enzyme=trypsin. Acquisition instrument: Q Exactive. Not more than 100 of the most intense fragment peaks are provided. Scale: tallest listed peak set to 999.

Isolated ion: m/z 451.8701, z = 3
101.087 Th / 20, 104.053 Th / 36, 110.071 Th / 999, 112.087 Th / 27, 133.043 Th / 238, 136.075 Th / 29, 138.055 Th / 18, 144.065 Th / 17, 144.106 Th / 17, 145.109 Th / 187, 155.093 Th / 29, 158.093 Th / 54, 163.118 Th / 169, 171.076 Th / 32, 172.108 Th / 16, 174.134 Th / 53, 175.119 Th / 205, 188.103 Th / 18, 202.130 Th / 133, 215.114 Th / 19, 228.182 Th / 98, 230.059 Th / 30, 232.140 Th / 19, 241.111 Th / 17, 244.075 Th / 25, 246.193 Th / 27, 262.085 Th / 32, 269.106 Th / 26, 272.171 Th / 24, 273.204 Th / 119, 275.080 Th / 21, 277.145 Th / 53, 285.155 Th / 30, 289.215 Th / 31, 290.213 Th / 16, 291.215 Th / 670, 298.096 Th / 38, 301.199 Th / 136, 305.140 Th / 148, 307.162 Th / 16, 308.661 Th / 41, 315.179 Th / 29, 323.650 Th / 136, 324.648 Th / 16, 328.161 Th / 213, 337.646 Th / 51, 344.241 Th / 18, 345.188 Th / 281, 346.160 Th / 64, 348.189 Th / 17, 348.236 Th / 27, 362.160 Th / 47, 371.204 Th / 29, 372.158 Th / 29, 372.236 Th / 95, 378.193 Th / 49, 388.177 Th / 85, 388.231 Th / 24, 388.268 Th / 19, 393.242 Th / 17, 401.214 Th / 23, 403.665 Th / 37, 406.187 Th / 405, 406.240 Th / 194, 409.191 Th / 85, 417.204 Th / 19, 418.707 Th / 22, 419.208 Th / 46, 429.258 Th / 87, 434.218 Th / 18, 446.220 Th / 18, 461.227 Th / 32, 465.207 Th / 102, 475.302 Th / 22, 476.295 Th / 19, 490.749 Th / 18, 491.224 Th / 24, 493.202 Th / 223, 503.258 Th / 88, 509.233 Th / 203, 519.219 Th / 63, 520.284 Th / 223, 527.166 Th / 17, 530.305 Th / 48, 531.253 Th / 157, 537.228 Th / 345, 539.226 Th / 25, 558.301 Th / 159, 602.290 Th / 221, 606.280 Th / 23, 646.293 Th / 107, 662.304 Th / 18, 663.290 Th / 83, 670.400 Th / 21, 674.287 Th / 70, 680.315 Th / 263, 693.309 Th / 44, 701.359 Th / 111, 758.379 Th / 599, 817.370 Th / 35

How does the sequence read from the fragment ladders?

The precursor ion (m/z 451.8701, charge 3+) has a neutral mass of 1352.588 Da.

Here is the y series, read from the C-terminus and starting from water plus a proton (19.018):
y1 291.215: +272.197 = K(+144.10)
y2 406.240: +115.025 = D
y3 520.284: +114.044 = N
y4 680.315: +160.031 = C(+57.02)
y5 817.370: +137.055 = H
What remains between the final y ion and the whole peptide (MH+)? 536.23 = a gap (residues unknown)

The b ladder begins at 1.007 (a proton) and is read from the N-terminus:
b1 305.140: +304.133 = C(+57.02) with the terminal +144.10
b2 406.187: +101.047 = T
b3 537.228: +131.041 = M
b4 674.287: +137.059 = H

Spectrum assigned to (itraq4)-C(cam)TMHC(cam)NDK(itraq4) (calc. 1352.588 Da).

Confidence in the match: 99%
Peak labels: y(1) 291.215, y(2) 406.240, y(3) 520.284, y(4) 680.315, y(5) 817.370, y(5)^2+ 409.191, b(1) 305.140, b(2) 406.187, b(3) 537.228, b(4) 674.287, b(4)^2+ 337.646, y(1)-H2O 273.204, y(2)-H2O 388.231, y(3)-NH3 503.258, y(4)-H2O 662.304, y(4)-NH3 663.290, b(2)-H2O 388.177, b(3)-H2O 519.219, a(1) 277.145, a(2) 378.193, a(3) 509.233, a(4) 646.293, int. MH-CO 241.111, int. MH 269.106, int. C(cam)N 275.080, int. HC(cam) 298.096, int. HC(cam)ND 527.166, immonium M 104.053, immonium H 110.071, immonium C(cam) 133.043, intact tag 145.109